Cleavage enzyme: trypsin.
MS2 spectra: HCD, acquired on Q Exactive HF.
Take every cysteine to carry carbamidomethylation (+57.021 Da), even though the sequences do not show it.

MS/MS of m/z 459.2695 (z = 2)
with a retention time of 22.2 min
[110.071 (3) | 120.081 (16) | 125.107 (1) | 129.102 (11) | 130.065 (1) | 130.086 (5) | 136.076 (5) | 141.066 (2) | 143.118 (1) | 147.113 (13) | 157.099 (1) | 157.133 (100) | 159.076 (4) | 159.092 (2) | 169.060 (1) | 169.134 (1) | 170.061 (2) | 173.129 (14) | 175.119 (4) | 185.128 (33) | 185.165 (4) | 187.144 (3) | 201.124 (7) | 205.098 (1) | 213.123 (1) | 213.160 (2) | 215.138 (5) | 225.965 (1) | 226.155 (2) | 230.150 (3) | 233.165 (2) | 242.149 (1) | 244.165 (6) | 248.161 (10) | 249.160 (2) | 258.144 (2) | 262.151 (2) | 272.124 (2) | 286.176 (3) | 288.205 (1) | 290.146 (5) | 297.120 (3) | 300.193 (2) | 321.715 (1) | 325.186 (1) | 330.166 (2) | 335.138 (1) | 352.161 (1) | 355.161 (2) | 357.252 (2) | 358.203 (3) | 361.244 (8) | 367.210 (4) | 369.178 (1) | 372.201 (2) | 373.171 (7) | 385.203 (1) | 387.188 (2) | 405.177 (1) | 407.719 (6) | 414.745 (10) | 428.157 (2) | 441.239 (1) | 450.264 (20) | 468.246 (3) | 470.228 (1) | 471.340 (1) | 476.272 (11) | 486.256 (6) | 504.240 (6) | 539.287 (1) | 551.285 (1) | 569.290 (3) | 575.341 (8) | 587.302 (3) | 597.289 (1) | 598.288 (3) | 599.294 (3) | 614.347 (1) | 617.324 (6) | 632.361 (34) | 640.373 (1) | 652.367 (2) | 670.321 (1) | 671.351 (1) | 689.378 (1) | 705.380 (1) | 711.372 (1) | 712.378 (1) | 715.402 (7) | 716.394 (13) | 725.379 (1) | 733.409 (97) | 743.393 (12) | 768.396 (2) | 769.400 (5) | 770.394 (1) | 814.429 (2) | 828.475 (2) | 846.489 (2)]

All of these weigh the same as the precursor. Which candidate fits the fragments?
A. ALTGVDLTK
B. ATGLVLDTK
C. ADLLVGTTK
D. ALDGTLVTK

Answer: A

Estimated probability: 0.99
Explained peaks: y1 147.113 | y2 248.161 | y3 361.244 | y4 476.272 | y5 575.341 | y6 632.361 | y7 733.409 | y7++ 367.210 | y8 846.489 | b2 185.128 | b3 286.176 | y1-H2O 129.102 | y1-NH3 130.086 | y2-H2O 230.150 | y6-H2O 614.347 | y7-H2O 715.402 | y7-H2O++ 358.203 | y8-H2O 828.475 | y8-H2O++ 414.745 | b4-H2O 325.186 | b6-H2O 539.287 | b7-H2O 652.367 | a2 157.133 | parent-H2O++ 450.264 | int TG-H2O 141.066 | int TG 159.076 | int LT-CO 187.144 | int LT 215.138 | int TGV 258.144 | int GVD 272.124 | int DLT 330.166 | int TGVD 373.171